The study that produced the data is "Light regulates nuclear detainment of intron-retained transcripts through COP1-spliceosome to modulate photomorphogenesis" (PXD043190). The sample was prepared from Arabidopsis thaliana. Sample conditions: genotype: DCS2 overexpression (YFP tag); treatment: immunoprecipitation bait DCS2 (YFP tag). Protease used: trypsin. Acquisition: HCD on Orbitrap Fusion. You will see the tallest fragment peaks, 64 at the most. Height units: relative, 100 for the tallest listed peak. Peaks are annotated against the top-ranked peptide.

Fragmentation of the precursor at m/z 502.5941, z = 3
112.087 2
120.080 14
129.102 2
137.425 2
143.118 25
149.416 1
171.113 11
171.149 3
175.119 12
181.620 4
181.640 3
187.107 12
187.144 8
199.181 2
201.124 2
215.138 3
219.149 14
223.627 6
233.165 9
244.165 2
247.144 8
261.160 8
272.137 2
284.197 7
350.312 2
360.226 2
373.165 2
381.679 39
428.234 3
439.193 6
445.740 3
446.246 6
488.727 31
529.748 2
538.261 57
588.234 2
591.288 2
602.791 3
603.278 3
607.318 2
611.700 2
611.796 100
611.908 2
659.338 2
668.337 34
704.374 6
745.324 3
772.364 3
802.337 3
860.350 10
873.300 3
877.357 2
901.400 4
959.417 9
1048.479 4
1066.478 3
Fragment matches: y10++ 611.796 | y9++ 538.261 | y6++ 381.679 | y11++ 668.337 | y8++ 488.727 | a2 143.118 | immonium F 120.080 | internal FV-CO 219.149 | y1 175.119 | b2 171.113 | y7-NH3 860.350 | internal IF-CO 233.165 | y8-NH3 959.417 | internal FV 247.144 | internal IF 261.160 | b3 284.197 | y3++ 223.627 | y7++ 439.193 | y3 446.246 | y6-NH3 745.324 | y10-H2O++ 602.791 | y10-NH3++ 603.278 | y3-H2O 428.234 | y2-H2O 272.137 | y9-NH3++ 529.748 | internal IFV 360.226 | immonium R-NH3 112.087 | y11-H2O++ 659.338 | y6-NH3++ 373.165
First choice: GLIFVVDSNDRDR (99%)
Modified residues: none | Calculated monoisotopic mass: 1504.7634 Da | Backbone bonds with an ion: 8 of 12 | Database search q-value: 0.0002 | Termini: one end was not made by the enzyme | Residues whose order the peaks leave open: G1-L2, S8-D10, R11-D12